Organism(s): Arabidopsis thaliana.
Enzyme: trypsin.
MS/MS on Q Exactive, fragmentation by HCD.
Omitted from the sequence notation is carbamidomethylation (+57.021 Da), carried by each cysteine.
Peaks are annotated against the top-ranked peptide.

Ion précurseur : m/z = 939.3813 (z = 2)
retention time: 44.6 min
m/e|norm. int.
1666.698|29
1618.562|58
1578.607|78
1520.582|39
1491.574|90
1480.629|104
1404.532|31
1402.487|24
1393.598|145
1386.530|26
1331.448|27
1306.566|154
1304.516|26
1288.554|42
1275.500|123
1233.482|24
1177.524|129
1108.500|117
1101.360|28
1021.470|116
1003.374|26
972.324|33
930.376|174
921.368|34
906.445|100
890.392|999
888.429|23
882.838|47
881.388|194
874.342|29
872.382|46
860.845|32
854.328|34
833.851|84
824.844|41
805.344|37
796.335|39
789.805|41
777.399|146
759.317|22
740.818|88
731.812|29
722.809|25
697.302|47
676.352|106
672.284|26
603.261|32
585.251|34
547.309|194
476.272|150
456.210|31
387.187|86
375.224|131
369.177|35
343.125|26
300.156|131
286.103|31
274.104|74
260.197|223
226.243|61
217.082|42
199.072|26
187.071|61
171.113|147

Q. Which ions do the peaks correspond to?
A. 260.20 y(2), 375.22 y(3), 476.27 y(4), 547.31 y(5), 676.35 y(6), 777.40 y(7), 906.45 y(8), 1021.47 y(9), 1108.50 y(10), 1275.50 y(11), 1404.53 y(12), 1491.57 y(13), 1578.61 y(14), 789.81 y(14)++, 854.33 y(15)++, 882.84 y(16)++, 171.11 b(2), 300.16 b(3), 387.19 b(4), 603.26 b(6), 972.32 b(9), 1101.36 b(10), 1331.45 b(12), 1402.49 b(13), 1618.56 b(15), 888.43 y(8)-H2O, 1177.52 y(11)-H3PO4, 1306.57 y(12)-H3PO4, 1386.53 y(12)-H2O, 1393.60 y(13)-H3PO4, 697.30 y(13)-H3PO4++, 1480.63 y(14)-H3PO4, 740.82 y(14)-H3PO4++, 805.34 y(15)-H3PO4++, 1666.70 y(16)-H3PO4, 833.85 y(16)-H3PO4++, 369.18 b(4)-H2O, 456.21 b(5)-H2O, 585.25 b(6)-H2O, 672.28 b(7)-H3PO4, 759.32 b(8)-H3PO4, 874.34 b(9)-H3PO4, 1233.48 b(12)-H3PO4, 1304.52 b(13)-H3PO4, 1520.58 b(15)-H3PO4, 890.39 precursor-H3PO4++, 930.38 precursor-H2O++, 187.07 int GE, 199.07 int ES-H2O, 217.08 int ES, 274.10 int GES

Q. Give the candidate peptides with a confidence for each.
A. {"IGESSES[+79.9663]SDETEATDLK": "fairly high"}

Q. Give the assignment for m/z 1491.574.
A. The peak at m/z 1491.574 is assigned to y(13), which represents the last 13 residues (SESSDETEATDLK), charge 1+.

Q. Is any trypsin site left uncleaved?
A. There are none.